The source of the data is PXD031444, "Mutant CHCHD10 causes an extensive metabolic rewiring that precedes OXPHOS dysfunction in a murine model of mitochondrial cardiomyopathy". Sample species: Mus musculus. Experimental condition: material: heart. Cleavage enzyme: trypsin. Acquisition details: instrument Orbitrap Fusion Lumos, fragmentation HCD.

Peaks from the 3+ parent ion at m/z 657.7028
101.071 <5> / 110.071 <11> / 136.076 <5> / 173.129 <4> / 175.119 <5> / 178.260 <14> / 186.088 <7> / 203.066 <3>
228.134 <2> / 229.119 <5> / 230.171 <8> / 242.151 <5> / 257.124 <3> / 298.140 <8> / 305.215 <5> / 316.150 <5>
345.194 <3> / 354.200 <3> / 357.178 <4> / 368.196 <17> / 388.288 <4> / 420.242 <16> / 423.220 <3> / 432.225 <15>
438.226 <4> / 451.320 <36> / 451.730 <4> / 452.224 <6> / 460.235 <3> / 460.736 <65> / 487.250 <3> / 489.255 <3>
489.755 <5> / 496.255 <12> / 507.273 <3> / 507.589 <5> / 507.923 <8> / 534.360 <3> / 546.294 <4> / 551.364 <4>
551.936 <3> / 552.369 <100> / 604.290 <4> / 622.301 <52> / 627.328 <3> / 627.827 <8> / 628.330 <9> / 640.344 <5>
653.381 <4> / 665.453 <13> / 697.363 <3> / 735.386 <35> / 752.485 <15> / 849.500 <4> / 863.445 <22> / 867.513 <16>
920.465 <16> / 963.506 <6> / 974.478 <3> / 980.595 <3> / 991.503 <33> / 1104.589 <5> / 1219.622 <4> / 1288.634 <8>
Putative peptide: [TMTpro]-N[Deamidated]SDIQGALDSITK[TMTpro]
ID confidence: very strong
Mods: a TMTpro tag on the N-terminus, deamidation on N1 and a TMTpro tag on K13
Molecular formula: C72[13C]14H145N17[15N]4O30
Precursor error: +2.5 ppm
Backbone bonds with an ion: 12 of 12
Source protein: Laminin subunit beta-1 (Lamb1, P02469)
Peak labels:
m/z 101.071: imm(Q)
m/z 186.088: internal-QG
m/z 203.066: internal-SD
m/z 229.119: internal-DI
m/z 242.151: internal-IQ
m/z 257.124: internal-QGA
m/z 298.140: internal-SDI-H2O
m/z 305.215: tag ion
m/z 316.150: internal-SDI
m/z 357.178: internal-DIQ
m/z 420.242: b1
m/z 451.320: y1
m/z 507.273: b2
m/z 534.360: y2-H2O
m/z 552.369: y2
m/z 604.290: b3-H2O
m/z 622.301: b3
m/z 665.453: y3
m/z 735.386: b4
m/z 752.485: y4
m/z 849.500: y5-H2O
m/z 863.445: b5
m/z 867.513: y5
m/z 920.465: b6
m/z 963.506: a7
m/z 974.478: b7-NH3
m/z 980.595: y6
m/z 991.503: b7
m/z 1104.589: b8
m/z 1219.622: b9
m/z 1288.634: b10-H2O